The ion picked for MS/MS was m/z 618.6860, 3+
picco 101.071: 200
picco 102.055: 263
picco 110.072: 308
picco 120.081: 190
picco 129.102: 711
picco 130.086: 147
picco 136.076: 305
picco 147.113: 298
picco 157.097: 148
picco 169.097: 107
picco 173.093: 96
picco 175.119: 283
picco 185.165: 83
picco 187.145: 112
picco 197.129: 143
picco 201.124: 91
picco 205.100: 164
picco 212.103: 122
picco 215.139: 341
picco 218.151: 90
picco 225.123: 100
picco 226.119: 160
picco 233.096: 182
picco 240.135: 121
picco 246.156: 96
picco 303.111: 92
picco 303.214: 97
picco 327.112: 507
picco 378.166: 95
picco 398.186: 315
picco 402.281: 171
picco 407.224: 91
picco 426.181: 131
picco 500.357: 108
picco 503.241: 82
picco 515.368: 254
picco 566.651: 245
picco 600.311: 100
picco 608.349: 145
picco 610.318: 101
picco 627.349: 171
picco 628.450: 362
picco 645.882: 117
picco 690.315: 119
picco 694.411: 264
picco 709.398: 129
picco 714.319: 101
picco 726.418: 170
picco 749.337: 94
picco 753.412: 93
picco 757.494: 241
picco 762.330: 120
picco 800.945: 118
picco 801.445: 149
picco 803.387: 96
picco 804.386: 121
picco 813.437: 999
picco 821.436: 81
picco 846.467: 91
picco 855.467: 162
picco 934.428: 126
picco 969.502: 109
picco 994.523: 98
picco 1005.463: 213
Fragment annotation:
  147.11 y1
  303.21 y2
  402.28 y3
  515.37 y4
  628.45 y5
  757.49 y6
  627.35 b5
  726.42 b6
  855.47 b7
  969.50 b8
  129.10 y1-H2O
  130.09 y1-NH3
  240.14 b2-NH3
  120.08 b2-H2O²⁺
  610.32 b5-NH3
  709.40 b6-NH3
  101.07 Q immonium
  102.06 E immonium
Top hit: KQQLEVENQELLVRK
Confidence: 99%
Next best: none close
PTMs: none
Molecular formula: C80H140N24O26
Monoisotopic mass: 1853.0371 Da
Precursor mass error: -0.5 ppm
Explained intensity: 33%
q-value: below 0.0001
Precursor neutral mass: 1853.036 Da
Residues the ladder does not order: K1-E5

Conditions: In terms of species, the sample is from Dreissena rostriformis bugensis. The sample: material: digestive gland. Digestion of the proteins employed trypsin. Instrument of acquisition: Q Exactive HF-X.